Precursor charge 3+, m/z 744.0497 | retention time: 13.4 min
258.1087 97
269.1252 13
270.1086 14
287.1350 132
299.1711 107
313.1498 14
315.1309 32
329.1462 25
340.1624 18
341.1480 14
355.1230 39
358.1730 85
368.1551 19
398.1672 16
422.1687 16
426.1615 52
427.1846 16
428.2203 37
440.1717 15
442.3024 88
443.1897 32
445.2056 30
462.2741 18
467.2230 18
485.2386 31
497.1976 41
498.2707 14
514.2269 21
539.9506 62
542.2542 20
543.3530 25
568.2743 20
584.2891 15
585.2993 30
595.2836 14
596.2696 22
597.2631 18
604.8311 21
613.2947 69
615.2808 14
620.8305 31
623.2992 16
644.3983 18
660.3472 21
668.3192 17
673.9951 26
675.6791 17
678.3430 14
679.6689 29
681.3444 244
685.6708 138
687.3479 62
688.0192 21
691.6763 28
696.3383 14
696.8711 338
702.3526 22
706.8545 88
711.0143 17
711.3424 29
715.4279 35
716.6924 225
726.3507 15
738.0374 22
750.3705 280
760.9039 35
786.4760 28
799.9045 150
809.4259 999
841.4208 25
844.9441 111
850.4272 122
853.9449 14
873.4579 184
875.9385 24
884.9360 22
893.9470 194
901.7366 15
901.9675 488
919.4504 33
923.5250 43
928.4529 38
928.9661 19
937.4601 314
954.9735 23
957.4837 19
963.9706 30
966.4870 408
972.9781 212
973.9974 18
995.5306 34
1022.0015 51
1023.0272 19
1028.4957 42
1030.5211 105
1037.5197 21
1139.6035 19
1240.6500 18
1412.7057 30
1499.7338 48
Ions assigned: 258.1087 is int(QE) | 287.1350 is int(GGAT) | 299.1711 is b3 | 313.1498 is int(QPS) | 315.1309 is int(QEG) | 428.2203 is b4 | 467.2230 is b5-H2O | 485.2386 is b5 | 498.2707 is y11(2+) | 542.2542 is b6 | 585.2993 is a7 | 595.2836 is b7-H2O | 596.2696 is b7-NH3 | 604.8311 is y13(2+) | 613.2947 is b7 | 687.3479 is y22(3+) | 696.8711 is y15(2+) | 702.3526 is y8 | 706.8545 is b15-NH3(2+) | 738.0374 is precursor-H2O(3+) | 760.9039 is y16(2+) | 809.4259 is y17(2+) | 844.9441 is y18(2+) | 873.4579 is y19(2+) | 901.9675 is y20(2+) | 957.4837 is y21-H2O(2+) | 966.4870 is y21(2+) | 995.5306 is y11 | 1022.0015 is y22-NH3(2+) | 1030.5211 is y22(2+) | 1412.7057 is b15-NH3
Candidates, best first:
1) AVQEGGAPQPSGRPPVGGATGPSR: 99%
Modified residues: none; Source protein: S1 RNA binding domain protein (MXAN_1391, Q1DCH5); Protein's organism: Myxococcus xanthus; Stretches of unproven order: A1-V2, P10-S11, G12-R13, P14-V16, G17-R24

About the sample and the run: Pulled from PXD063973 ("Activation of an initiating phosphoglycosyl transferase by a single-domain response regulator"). Organism(s): Myxococcus xanthus DK 1622. Experimental condition: strain: DK1622 background; material: cells. Digestion of the proteins employed trypsin. For these measurements the instrument was Orbitrap Exploris 480 and fragmentation was done by HCD.